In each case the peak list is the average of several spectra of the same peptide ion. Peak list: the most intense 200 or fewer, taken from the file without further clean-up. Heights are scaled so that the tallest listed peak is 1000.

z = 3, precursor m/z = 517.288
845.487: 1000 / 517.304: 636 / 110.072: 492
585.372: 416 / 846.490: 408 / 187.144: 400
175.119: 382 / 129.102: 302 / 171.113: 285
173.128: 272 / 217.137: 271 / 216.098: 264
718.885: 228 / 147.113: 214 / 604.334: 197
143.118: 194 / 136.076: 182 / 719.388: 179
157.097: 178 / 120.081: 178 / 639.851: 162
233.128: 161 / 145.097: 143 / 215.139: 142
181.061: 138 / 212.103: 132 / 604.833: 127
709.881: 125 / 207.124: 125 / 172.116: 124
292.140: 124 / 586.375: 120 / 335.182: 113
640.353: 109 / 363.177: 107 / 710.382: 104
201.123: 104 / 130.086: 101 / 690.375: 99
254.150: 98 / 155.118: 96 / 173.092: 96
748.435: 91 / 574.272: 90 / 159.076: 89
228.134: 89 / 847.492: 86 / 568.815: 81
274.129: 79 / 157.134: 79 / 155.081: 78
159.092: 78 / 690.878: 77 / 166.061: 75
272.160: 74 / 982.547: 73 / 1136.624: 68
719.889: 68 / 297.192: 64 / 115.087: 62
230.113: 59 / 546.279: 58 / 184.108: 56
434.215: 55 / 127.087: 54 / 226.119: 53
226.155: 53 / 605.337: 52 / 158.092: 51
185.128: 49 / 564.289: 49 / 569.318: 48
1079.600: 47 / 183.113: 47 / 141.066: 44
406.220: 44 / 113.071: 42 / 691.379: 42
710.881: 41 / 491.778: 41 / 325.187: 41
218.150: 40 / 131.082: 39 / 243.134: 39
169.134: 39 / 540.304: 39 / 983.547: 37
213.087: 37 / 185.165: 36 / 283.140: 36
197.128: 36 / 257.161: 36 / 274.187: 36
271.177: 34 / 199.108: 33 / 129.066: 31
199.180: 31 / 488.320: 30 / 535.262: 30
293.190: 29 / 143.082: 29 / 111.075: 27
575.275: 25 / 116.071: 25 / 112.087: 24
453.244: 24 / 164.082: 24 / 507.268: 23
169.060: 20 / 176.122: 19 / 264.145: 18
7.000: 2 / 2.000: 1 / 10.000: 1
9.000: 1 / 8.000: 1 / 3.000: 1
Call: LGTAAGPHPYPTIVR (0.99)
Modifications: none
Theoretical neutral mass: 1548.8413 Da
Explained intensity: 63%
Bond coverage: 13 of 14
From protein: Tryptophan synthase beta chain (trpB, P0A879)
Protein positions: 188-202
Species: Escherichia coli
Order not fixed by the main ion series: T12-I13
Peak identities: 110.072 -> H immonium; 111.075 -> H immonium isotope; 112.087 -> R-NH3 immonium; 115.087 -> int AA-CO; 127.087 -> int GP-CO; 129.066 -> int AG; 131.082 -> int GT-CO; 136.076 -> Y immonium; 141.066 -> int GT-H2O; 143.082 -> int AA; 143.118 -> a2; 145.097 -> int TA-CO; 155.081 -> int GP; 158.092 -> y1-NH3; 159.076 -> int GT; 171.113 -> b2; 173.092 -> int TA; 175.119 -> y1; 176.122 -> y1 isotope; 187.144 -> int TI-CO; 197.128 -> int TI-H2O; 199.108 -> int PT; 212.103 -> int GTA-H2O; 215.139 -> int TI; 226.119 -> int AGP; 230.113 -> int GTA; 254.150 -> b3-H2O; 257.161 -> y2-NH3; 272.160 -> b3; 274.187 -> y2; 292.140 -> int GPH; 293.190 -> y5^2+; 325.187 -> b4-H2O; 363.177 -> int AGPH; 453.244 -> b6-H2O; 488.320 -> y4; 491.778 -> y8^2+; 540.304 -> y9^2+; 568.815 -> y10^2+; 569.318 -> y10^2+ isotope; 585.372 -> y5; 586.375 -> y5 isotope; 604.334 -> y11^2+; 604.833 -> y11^2+ isotope; 605.337 -> y11^2+ 2nd isotope; 639.851 -> y12^2+; 640.353 -> y12^2+ isotope; 690.375 -> y13^2+; 690.878 -> y13^2+ isotope; 691.379 -> y13^2+ 2nd isotope; 709.881 -> y14-H2O^2+; 710.382 -> y14-H2O^2+ isotope; 710.881 -> y14-H2O^2+ 2nd isotope; 718.885 -> y14^2+; 719.388 -> y14^2+ isotope; 719.889 -> y14^2+ 2nd isotope; 748.435 -> y6; 845.487 -> y7; 846.490 -> y7 isotope; 847.492 -> y7 2nd isotope; 982.547 -> y8; 983.547 -> y8 isotope; 1079.600 -> y9; 1136.624 -> y10

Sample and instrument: Taxonomy: Escherichia coli. Fragmentation mode: HCD.